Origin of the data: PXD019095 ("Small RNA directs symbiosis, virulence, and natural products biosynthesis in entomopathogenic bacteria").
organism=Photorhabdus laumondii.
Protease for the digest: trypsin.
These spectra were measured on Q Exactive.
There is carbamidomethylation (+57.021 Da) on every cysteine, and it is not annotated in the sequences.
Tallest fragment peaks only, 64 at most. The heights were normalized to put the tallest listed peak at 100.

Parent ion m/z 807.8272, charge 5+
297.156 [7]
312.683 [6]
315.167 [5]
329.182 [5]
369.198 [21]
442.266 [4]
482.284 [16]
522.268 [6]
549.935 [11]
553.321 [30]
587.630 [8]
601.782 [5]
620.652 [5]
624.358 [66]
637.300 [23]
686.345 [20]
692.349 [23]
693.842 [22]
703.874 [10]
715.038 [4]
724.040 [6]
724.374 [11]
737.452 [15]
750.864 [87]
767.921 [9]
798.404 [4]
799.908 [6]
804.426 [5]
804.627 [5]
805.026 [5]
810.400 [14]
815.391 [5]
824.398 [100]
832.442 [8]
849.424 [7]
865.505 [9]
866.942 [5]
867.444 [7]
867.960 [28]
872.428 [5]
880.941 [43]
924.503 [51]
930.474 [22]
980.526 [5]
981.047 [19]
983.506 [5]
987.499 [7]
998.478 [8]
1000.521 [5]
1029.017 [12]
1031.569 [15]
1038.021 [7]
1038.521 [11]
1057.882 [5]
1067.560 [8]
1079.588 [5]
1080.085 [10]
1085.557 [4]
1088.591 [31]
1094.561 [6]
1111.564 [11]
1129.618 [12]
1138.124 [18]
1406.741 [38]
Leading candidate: HEAALGAGAAHSEALNFIVNTILAEKPELSDQIAAIGHR, 99%
Elemental formula: C177H284N52O56
Monoisotopic mass: 4034.0974 Da
Backbone bonds with an ion: 23 of 38
Source protein: Acetate kinase (ackA, Q7N2I1)
Species: Photorhabdus laumondii
Fragment annotation: 297.16: int. VNT-H2O, 312.68: y6^2, 315.17: int. VNT, 329.18: int. NTI, 369.20: y3, 442.27: int. NTIL, 482.28: y4, 522.27: b5, 549.94: b17^3, 553.32: y5, 587.63: b18^3, 601.78: b13^2, 620.65: b19^3, 624.36: y6, 637.30: b14^2, 692.35: b21^3, 693.84: b15^2, 703.87: y13^2, 750.86: b16^2, 767.92: y14^2, 804.43: precursor-NH3^5, 804.63: precursor-NH3^5 iso1, 815.39: b17-H2O^2, 824.40: b17^2, 832.44: y15^2, 849.42: b10, 865.51: y8, 867.96: y16^2, 872.43: b18-NH3^2, 880.94: b18^2, 924.50: y17^2, 930.47: b19^2, 980.53: y9, 981.05: y18^2, 987.50: b20^2, 1029.02: b21-H2O^2, 1031.57: y19^2, 1038.02: b21^2, 1038.52: b21^2 iso1, 1067.56: y10, 1079.59: y20-H2O^2, 1080.09: y20-NH3^2, 1085.56: b22-H2O^2, 1088.59: y20^2, 1094.56: b22^2, 1129.62: y21-NH3^2, 1138.12: y21^2, 1406.74: y13